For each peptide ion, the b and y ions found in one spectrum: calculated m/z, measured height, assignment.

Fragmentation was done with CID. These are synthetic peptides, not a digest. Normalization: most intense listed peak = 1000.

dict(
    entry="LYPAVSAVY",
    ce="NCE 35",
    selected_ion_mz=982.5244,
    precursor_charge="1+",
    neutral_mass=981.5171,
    msms=[(277.155, 1, "b2+"), (281.150, 1, "y2+"), (352.187, 1, "y3+"), (374.207, 2, "b3+"), (439.219, 3, "y4+"), (445.245, 14, "b4+"), (538.287, 11, "y5+"), (544.313, 110, "b5+"), (609.324, 1, "y6+"), (631.345, 47, "b6+"), (702.382, 295, "b7+"), (706.377, 366, "y7+"), (801.451, 1000, "b8+"), (869.440, 4, "y8+")]
)

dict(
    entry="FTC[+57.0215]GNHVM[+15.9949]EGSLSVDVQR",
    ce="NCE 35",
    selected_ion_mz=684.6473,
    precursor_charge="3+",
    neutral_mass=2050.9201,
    msms=[(249.123, 50, "b2+"), (259.140, 15, "y4++"), (303.178, 95, "y2+"), (352.190, 37, "y6++"), (359.142, 51, "b6++"), (402.246, 132, "y3+"), (408.677, 49, "b7++"), (409.154, 35, "b3+"), (452.248, 46, "y8++"), (466.175, 13, "b4+"), (480.759, 23, "y9++"), (482.194, 68, "b8++"), (517.273, 399, "y4+"), (545.280, 132, "y10++"), (546.716, 106, "b9++"), (575.226, 191, "b10++"), (580.218, 38, "b5+"), (616.341, 330, "y5+"), (618.742, 285, "b11++"), (618.798, 285, "y11++"), (668.332, 267, "y12++"), (675.284, 472, "b12++"), (703.373, 1000, "y6+"), (717.277, 15, "b6+"), (718.800, 255, "b13++"), (736.862, 77, "y13++"), (768.334, 86, "b14++"), (793.883, 69, "y14++"), (816.346, 299, "b7+"), (816.457, 299, "y7+"), (822.394, 177, "y15++"), (825.848, 140, "b15++"), (875.382, 84, "b16++"), (902.409, 847, "y16++"), (903.489, 248, "y8+"), (939.411, 97, "b17++"), (952.933, 74, "y17++"), (960.511, 65, "y9+"), (963.381, 34, "b8+"), (1089.553, 31, "y10+"), (1092.424, 9, "b9+"), (1149.445, 13, "b10+"), (1236.477, 48, "b11+"), (1236.589, 48, "y11+")]
)

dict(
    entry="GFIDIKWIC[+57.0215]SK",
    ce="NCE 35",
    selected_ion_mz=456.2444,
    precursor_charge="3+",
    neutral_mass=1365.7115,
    msms=[(147.113, 1, "y1+"), (197.591, 1, "y3++"), (205.097, 92, "b2+"), (234.145, 1, "y2+"), (254.133, 2, "y4++"), (318.181, 26, "b3+"), (337.697, 15, "b6++"), (347.173, 11, "y5++"), (394.175, 14, "y3+"), (411.221, 8, "y6++"), (430.737, 8, "b7++"), (433.208, 22, "b4+"), (467.763, 67, "y7++"), (487.279, 4, "b8++"), (507.260, 10, "y4+"), (525.276, 149, "y8++"), (546.292, 11, "b5+"), (567.294, 2, "b9++"), (581.818, 1000, "y9++"), (610.810, 2, "b10++"), (655.352, 2, "y10++"), (674.387, 2, "b6+"), (693.339, 22, "y5+"), (821.434, 1, "y6+"), (860.466, 3, "b7+"), (934.518, 1, "y7+"), (973.551, 1, "b8+")]
)

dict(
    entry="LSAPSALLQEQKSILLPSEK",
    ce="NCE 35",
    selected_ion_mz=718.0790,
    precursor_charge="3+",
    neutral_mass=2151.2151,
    msms=[(201.123, 1, "b2+"), (272.160, 15, "b3+"), (276.155, 4, "y2+"), (287.166, 4, "y5++"), (363.187, 4, "y3+"), (369.213, 11, "b4+"), (400.250, 9, "y7++"), (456.245, 18, "b5+"), (460.240, 84, "y4+"), (507.813, 27, "y9++"), (527.282, 20, "b6+"), (571.843, 59, "y10++"), (573.324, 72, "y5+"), (636.364, 40, "y11++"), (640.366, 32, "b7+"), (677.372, 35, "b13++"), (686.408, 237, "y6+"), (700.393, 333, "y12++"), (733.914, 24, "b14++"), (753.451, 37, "b8+"), (756.935, 85, "y13++"), (790.456, 62, "b15++"), (799.492, 26, "y7+"), (813.477, 69, "y14++"), (846.998, 41, "b16++"), (881.509, 19, "b9+"), (886.524, 48, "y8+"), (892.512, 64, "y16++"), (895.525, 18, "b17++"), (939.041, 18, "b18++"), (941.038, 1000, "y17++"), (976.557, 503, "y18++"), (1003.562, 28, "b19++"), (1014.619, 7, "y9+"), (1020.073, 208, "y19++"), (1138.610, 11, "b11+"), (1142.678, 3, "y10+"), (1266.705, 1, "b12+"), (1271.721, 2, "y11+"), (1353.737, 2, "b13+"), (1466.821, 1, "b14+"), (1625.947, 1, "y14+")]
)

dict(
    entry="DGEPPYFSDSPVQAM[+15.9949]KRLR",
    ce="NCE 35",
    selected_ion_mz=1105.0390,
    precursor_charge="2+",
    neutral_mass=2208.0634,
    msms=[(399.151, 1, "b4+"), (444.304, 4, "y3+"), (496.204, 2, "b5+"), (572.399, 4, "y4+"), (601.345, 117, "y10++"), (659.267, 15, "b6+"), (702.375, 4, "y12++"), (719.435, 3, "y5+"), (775.909, 6, "y13++"), (790.472, 3, "y6+"), (806.336, 31, "b7+"), (857.441, 7, "y14++"), (883.391, 3, "b16++"), (893.368, 38, "b8+"), (905.967, 8, "y15++"), (918.530, 3, "y7+"), (954.493, 566, "y16++"), (961.441, 3, "b17++"), (1008.395, 74, "b9+"), (1017.599, 25, "y8+"), (1017.983, 25, "b18++"), (1019.015, 21, "y17++"), (1047.526, 1000, "y18++"), (1095.427, 2, "b10+"), (1114.651, 4, "y9+"), (1192.479, 2, "b11+"), (1201.683, 175, "y10+"), (1291.548, 2, "b12+"), (1316.710, 1, "y11+"), (1403.742, 2, "y12+"), (1419.606, 3, "b13+"), (1490.643, 3, "b14+"), (1550.811, 1, "y13+"), (1637.679, 2, "b15+"), (1713.874, 1, "y14+"), (1765.774, 1, "b16+"), (1810.927, 1, "y15+"), (1907.980, 1, "y16+"), (1921.875, 1, "b17+")]
)

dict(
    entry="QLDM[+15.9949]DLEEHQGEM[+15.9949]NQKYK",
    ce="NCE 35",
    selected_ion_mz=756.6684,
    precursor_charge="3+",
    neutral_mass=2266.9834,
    msms=[(242.150, 41, "b2+"), (310.176, 132, "y2+"), (357.177, 33, "b3+"), (414.208, 78, "y6++"), (438.271, 61, "y3+"), (504.212, 31, "b4+"), (507.240, 193, "y8++"), (564.237, 62, "b9++"), (566.330, 56, "y4+"), (571.269, 347, "y9++"), (619.239, 331, "b5+"), (628.267, 89, "b10++"), (639.798, 604, "y10++"), (656.777, 32, "b11++"), (680.373, 81, "y5+"), (704.320, 916, "y11++"), (721.299, 199, "b12++"), (732.323, 52, "b6+"), (768.841, 559, "y12++"), (825.383, 1000, "y13++"), (827.408, 128, "y6+"), (861.366, 19, "b7+"), (882.896, 747, "y14++"), (915.867, 17, "b15++"), (956.451, 347, "y7+"), (979.915, 9, "b16++"), (990.408, 19, "b8+"), (1013.928, 588, "y16++"), (1070.470, 78, "y17++"), (1127.467, 15, "b9+"), (1141.531, 57, "y9+"), (1255.526, 31, "b10+"), (1278.590, 8, "y10+"), (1312.547, 1, "b11+"), (1407.632, 3, "y11+"), (1441.590, 2, "b12+"), (1702.668, 1, "b14+")]
)

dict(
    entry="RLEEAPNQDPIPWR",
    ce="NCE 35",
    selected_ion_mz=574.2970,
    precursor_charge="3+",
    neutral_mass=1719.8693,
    msms=[(175.119, 18, "y1+"), (181.103, 6, "y2++"), (200.121, 6, "b3++"), (229.629, 62, "y3++"), (270.192, 8, "b2+"), (286.171, 4, "y4++"), (300.161, 12, "b5++"), (334.698, 371, "y5++"), (348.687, 26, "b6++"), (361.198, 32, "y2+"), (392.211, 67, "y6++"), (399.235, 28, "b3+"), (405.709, 35, "b7++"), (456.240, 123, "y7++"), (458.251, 441, "y3+"), (469.738, 223, "b8++"), (513.262, 25, "y8++"), (527.252, 1000, "b9++"), (528.278, 206, "b4+"), (561.788, 305, "y9++"), (597.307, 38, "y10++"), (599.315, 518, "b5+"), (632.320, 353, "b11++"), (661.828, 7, "y11++"), (668.388, 892, "y5+"), (680.846, 36, "b12++"), (696.367, 25, "b6+"), (726.349, 13, "y12++"), (773.886, 62, "b13++"), (782.891, 15, "y13++"), (783.415, 255, "y6+"), (810.410, 84, "b7+"), (911.473, 19, "y7+"), (938.469, 38, "b8+"), (1025.516, 7, "y8+"), (1053.496, 171, "b9+"), (1122.569, 1, "y9+"), (1263.633, 31, "b11+")]
)

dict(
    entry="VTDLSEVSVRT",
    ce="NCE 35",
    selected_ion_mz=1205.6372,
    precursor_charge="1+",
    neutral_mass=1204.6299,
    msms=[(375.235, 5, "y3+"), (429.234, 8, "b4+"), (462.267, 13, "y4+"), (516.266, 7, "b5+"), (561.336, 110, "y5+"), (645.309, 18, "b6+"), (690.378, 12, "y6+"), (744.377, 18, "b7+"), (777.410, 25, "y7+"), (831.409, 9, "b8+"), (890.494, 1000, "y8+"), (930.478, 6, "b9+"), (1005.521, 63, "y9+"), (1086.579, 185, "b10+"), (1106.569, 9, "y10+")]
)

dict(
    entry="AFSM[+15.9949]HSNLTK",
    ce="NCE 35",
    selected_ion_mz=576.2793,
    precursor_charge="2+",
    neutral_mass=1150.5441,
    msms=[(219.113, 91, "b2+"), (248.160, 158, "y2+"), (281.663, 5, "y5++"), (295.623, 12, "b5++"), (306.145, 89, "b3+"), (339.139, 17, "b6++"), (350.193, 58, "y6++"), (361.245, 105, "y3+"), (396.161, 5, "b7++"), (423.711, 120, "y7++"), (453.180, 79, "b4+"), (467.227, 1000, "y8++"), (475.287, 95, "y4+"), (503.227, 64, "b9++"), (540.761, 596, "y9++"), (562.320, 463, "y5+"), (590.239, 108, "b5+"), (677.271, 58, "b6+"), (699.378, 735, "y6+"), (791.314, 78, "b7+"), (846.414, 158, "y7+"), (904.398, 299, "b8+"), (933.446, 389, "y8+"), (1005.446, 339, "b9+"), (1080.514, 8, "y9+")]
)

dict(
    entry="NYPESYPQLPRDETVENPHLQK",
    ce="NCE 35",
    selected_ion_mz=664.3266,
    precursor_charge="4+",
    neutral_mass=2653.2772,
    msms=[(208.127, 1, "y5+++"), (263.161, 1, "y4++"), (275.171, 1, "y2+"), (278.114, 39, "b2+"), (289.156, 1, "y7+++"), (311.687, 2, "y5++"), (322.179, 1, "y8+++"), (375.166, 3, "b3+"), (388.255, 1, "y3+"), (433.230, 1, "y7++"), (437.218, 1, "y11+++"), (489.251, 1, "y12+++"), (504.209, 1, "b4+"), (521.602, 2, "y13+++"), (525.314, 2, "y4+"), (533.288, 4, "y9++"), (559.297, 4, "y14+++"), (591.241, 12, "b5+"), (597.809, 3, "y10++"), (622.367, 7, "y5+"), (655.323, 37, "y11++"), (673.330, 1, "b11++"), (717.699, 13, "y18+++"), (733.373, 1, "y12++"), (736.410, 3, "y6+"), (754.304, 3, "b6+"), (756.350, 1, "b19+++"), (760.713, 15, "y19+++"), (781.900, 3, "y13++"), (793.064, 1000, "y20+++"), (836.731, 2, "b21+++"), (838.442, 2, "y14++"), (845.889, 2, "b14++"), (847.419, 2, "y21+++"), (851.357, 15, "b7+"), (865.453, 2, "y7+"), (895.423, 4, "b15++"), (902.471, 2, "y15++"), (950.997, 7, "y16++"), (964.521, 1, "y8+"), (979.416, 1, "b8+"), (1016.966, 1, "b17++"), (1032.529, 1, "y17++"), (1065.492, 1, "b18++"), (1065.569, 1, "y9+"), (1076.045, 6, "y18++"), (1092.500, 1, "b9+"), (1140.566, 1, "y19++"), (1190.564, 1, "b20++")]
)

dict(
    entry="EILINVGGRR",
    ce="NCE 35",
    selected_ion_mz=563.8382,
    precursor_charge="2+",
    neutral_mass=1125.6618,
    msms=[(175.119, 194, "y1+"), (243.134, 380, "b2+"), (272.669, 31, "y5++"), (329.691, 92, "y6++"), (331.220, 14, "y2+"), (356.218, 306, "b3+"), (386.233, 197, "y7++"), (388.242, 51, "y3+"), (442.775, 373, "y8++"), (445.263, 264, "y4+"), (469.302, 52, "b4+"), (499.317, 1000, "y9++"), (544.331, 174, "y5+"), (583.345, 26, "b5+"), (658.374, 345, "y6+"), (682.413, 47, "b6+"), (739.435, 8, "b7+"), (771.458, 155, "y7+"), (796.456, 7, "b8+"), (884.542, 138, "y8+"), (952.557, 427, "b9+"), (997.627, 9, "y9+")]
)

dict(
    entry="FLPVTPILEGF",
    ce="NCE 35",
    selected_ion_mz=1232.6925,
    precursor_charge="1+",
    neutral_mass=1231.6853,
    msms=[(352.150, 5, "y3+"), (358.213, 13, "b3+"), (457.281, 15, "b4+"), (465.234, 24, "y4+"), (558.329, 36, "b5+"), (578.318, 8, "y5+"), (655.381, 19, "b6+"), (675.371, 632, "y6+"), (768.465, 106, "b7+"), (776.419, 246, "y7+"), (875.487, 29, "y8+"), (881.549, 177, "b8+"), (972.540, 1000, "y9+"), (1010.592, 435, "b9+"), (1067.614, 547, "b10+"), (1085.624, 45, "y10+")]
)

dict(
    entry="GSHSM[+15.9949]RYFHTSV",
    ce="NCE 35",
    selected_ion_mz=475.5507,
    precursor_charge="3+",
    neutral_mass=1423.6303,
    msms=[(145.061, 18, "b2+"), (185.079, 4, "b4++"), (205.118, 214, "y2+"), (222.116, 1, "y4++"), (258.597, 1, "b5++"), (282.120, 75, "b3+"), (306.166, 91, "y3+"), (336.648, 47, "b6++"), (369.152, 31, "b4+"), (377.182, 6, "y6++"), (418.179, 132, "b7++"), (455.233, 1000, "y7++"), (491.714, 61, "b8++"), (516.187, 9, "b5+"), (528.750, 201, "y8++"), (560.243, 653, "b9++"), (572.266, 317, "y9++"), (590.293, 34, "y5+"), (610.767, 367, "b10++"), (640.796, 191, "y10++"), (654.283, 211, "b11++"), (672.288, 3, "b6+"), (684.312, 2, "y11++"), (753.357, 10, "y6+"), (835.352, 6, "b7+"), (909.458, 1, "y7+"), (982.420, 31, "b8+"), (1056.493, 1, "y8+")]
)

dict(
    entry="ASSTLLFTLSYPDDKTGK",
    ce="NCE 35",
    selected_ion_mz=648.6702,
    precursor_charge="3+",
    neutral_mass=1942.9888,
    msms=[(217.142, 1, "y4++"), (246.108, 1, "b3+"), (274.656, 1, "y5++"), (305.182, 1, "y3+"), (332.169, 1, "y6++"), (347.156, 6, "b4+"), (380.695, 6, "y7++"), (433.277, 4, "y4+"), (460.240, 34, "b5+"), (462.227, 12, "y8++"), (505.743, 12, "y9++"), (548.304, 2, "y5+"), (562.285, 18, "y10++"), (573.324, 29, "b6+"), (612.809, 16, "y11++"), (663.331, 1, "y6+"), (686.343, 179, "y12++"), (720.393, 4, "b7+"), (742.885, 369, "y13++"), (760.384, 10, "y7+"), (799.427, 203, "y14++"), (849.951, 185, "y15++"), (870.938, 3, "b16++"), (893.467, 1000, "y16++"), (899.449, 11, "b17++"), (923.447, 5, "y8+"), (934.524, 1, "b9+"), (936.983, 99, "y17++"), (1010.479, 6, "y9+"), (1021.556, 4, "b10+"), (1123.563, 1, "y10+"), (1484.763, 1, "y13+"), (1511.726, 1, "b14+")]
)